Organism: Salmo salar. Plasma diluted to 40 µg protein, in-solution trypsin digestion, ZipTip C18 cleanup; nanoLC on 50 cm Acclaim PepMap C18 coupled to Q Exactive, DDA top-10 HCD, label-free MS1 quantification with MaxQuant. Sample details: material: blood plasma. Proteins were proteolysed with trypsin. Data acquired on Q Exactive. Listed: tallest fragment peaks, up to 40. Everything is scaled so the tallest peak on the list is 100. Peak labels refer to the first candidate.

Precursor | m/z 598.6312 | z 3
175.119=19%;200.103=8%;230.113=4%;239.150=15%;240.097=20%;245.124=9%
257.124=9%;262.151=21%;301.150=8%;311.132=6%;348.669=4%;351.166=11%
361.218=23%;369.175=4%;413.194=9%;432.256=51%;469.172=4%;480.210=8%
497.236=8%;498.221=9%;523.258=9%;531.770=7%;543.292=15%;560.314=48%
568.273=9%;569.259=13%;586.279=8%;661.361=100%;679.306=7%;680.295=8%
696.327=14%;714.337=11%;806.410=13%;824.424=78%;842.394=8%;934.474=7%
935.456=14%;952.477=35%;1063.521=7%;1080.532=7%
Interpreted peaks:
175.12,y1
200.10,internal-AQ
230.11,internal-TQ
239.15,b2-H2O
245.12,y2-NH3
257.12,internal-QQ
262.15,y2
301.15,internal-TQA
348.67,b6-H2O 2+
361.22,y3
369.18,b3-NH3
413.19,b7-NH3 2+
432.26,y4
497.24,b4-H2O
498.22,b4-NH3
531.77,y9-H2O 2+
543.29,y5-NH3
560.31,y5
568.27,b5-H2O
569.26,b5-NH3
586.28,b5
661.36,y6
696.33,b6-H2O
714.34,b6
806.41,y7-H2O
824.42,y7
842.39,b7
934.47,y8-H2O
935.46,y8-NH3
952.48,y8
1063.52,y9-NH3
1080.53,y9
Call: QKEEAQQQYTQAVSR
Confidence: almost certain, 99%
Molecular formula: C74H120N24O28
Calculated monoisotopic mass: 1792.8704 Da
Mass error: +0.8 ppm
Intensity explained: 89%
Backbone bonds with an ion: 10 of 14
Measured neutral mass: 1792.872 Da
Order not fixed by the main ion series: Q1-A5